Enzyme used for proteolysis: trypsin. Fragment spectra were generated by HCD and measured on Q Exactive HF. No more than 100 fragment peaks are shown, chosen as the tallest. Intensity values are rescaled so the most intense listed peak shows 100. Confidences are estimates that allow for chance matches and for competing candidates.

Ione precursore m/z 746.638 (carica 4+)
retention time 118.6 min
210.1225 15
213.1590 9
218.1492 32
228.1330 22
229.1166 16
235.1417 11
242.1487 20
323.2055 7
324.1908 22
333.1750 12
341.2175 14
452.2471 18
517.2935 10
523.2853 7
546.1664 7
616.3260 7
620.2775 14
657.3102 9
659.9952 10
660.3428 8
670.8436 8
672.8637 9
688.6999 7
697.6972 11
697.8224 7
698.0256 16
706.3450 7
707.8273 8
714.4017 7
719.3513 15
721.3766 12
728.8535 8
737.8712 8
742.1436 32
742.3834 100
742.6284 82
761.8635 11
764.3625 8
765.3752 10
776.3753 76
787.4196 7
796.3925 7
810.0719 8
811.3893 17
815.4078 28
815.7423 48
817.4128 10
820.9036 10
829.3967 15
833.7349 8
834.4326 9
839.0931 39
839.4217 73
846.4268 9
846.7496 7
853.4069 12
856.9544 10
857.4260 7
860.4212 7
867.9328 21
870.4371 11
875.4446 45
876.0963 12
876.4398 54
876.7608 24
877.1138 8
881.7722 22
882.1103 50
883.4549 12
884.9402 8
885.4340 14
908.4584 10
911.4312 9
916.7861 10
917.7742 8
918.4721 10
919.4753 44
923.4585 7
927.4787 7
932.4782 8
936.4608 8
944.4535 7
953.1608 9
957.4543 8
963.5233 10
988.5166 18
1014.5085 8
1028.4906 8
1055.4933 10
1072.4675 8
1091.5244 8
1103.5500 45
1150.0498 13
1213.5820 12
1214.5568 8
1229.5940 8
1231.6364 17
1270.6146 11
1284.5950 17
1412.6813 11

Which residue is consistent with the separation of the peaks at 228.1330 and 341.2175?
They sit 113.0845 apart, and that matches leucine or isoleucine (L/I) (residue mass 113.0841).

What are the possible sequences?
QVLQAGC[Carbamidomethyl]SRPWQEVLKDLVGSDALDAK (secure)

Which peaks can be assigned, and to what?
742.38,precursor-NH3 4+
742.63,precursor-NH3 4+ iso1
776.38,y8
839.42,y23 3+ iso1
882.11,y24 3+ iso1
815.74,y22 3+ iso1
875.44,y9
1103.55,y11
919.48,y25 3+
839.09,y23 3+
218.15,y2
742.14,precursor-H2O 4+
815.41,y22 3+
228.13,b2
324.19,b3-NH3
881.77,y24 3+
867.93,b15-H2O 2+
242.15,internal LQ
452.25,b4-NH3
988.52,y10
1231.64,y12
811.39,b14-H2O 2+
229.12,internal EV
719.35,y7
210.12,b2-H2O
341.22,b3
333.18,y3
1213.58,y22-H2O 2+
761.86,b13-H2O 2+
517.29,y5
213.16,internal VL
672.86,y13 2+
932.48,b16-NH3 2+
616.33,y12 2+
697.82,b12-NH3 2+
323.21,b3-H2O
846.75,b23 3+
796.39,y21 3+
857.43,y9-H2O
523.29,b5-NH3
706.35,b12 2+

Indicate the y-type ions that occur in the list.
y2, y3, y5, y7, y8, y9, y10, y11, y12, y13, y21, y22, y23, y24 and y25.